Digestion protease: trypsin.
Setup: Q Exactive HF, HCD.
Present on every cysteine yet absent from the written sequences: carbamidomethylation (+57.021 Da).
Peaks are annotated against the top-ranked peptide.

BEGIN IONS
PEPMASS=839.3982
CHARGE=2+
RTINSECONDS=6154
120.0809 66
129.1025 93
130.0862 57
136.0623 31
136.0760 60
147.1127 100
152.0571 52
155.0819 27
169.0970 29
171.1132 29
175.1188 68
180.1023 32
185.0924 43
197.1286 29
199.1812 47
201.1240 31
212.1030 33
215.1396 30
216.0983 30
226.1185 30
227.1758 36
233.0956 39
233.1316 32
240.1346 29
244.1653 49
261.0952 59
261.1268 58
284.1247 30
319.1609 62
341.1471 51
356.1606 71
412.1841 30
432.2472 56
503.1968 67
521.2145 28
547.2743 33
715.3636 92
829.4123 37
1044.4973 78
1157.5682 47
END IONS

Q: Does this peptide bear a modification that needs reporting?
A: Yes, this peptide carries oxidation on M4.

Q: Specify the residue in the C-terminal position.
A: It is lysine (K).

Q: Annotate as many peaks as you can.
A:
* 147.1127 = y1 +K
* 319.1609 = y3 +GD
* 432.2472 = y4 +I
* 547.2743 = y5 +D
* 715.3636 = y7 +PA
* 829.4123 = y8 +N
* 1044.4973 = y10 +SQ
* 1157.5682 = y11 +I
* 261.0952 = b2 +EM
* 521.2145 = b4 +LM(ox)
* 129.1025 = y1-H2O
* 130.0862 = y1-NH3
* 356.1606 = b3-H2O
* 503.1968 = b4-H2O
* 233.0956 = a2
* 169.0970 = int PA
* 171.1132 = int IG
* 201.1240 = int IS
* 212.1030 = int NP
* 216.0983 = int SQ
* 233.1316 = int LM(ox)-CO
* 261.1268 = int LM(ox)
* 284.1247 = int PAD

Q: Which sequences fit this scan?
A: EMLM(ox)ISQNPADIGDK
ID confidence: near certain

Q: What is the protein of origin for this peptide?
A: DUF4476 domain-containing protein (CELE_R148.3, Q8ITY8, Caenorhabditis elegans), residues 120 to 134.

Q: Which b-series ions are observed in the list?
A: b2 and b4.

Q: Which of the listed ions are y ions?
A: y1, y3, y4, y5, y7, y8, y10 and y11.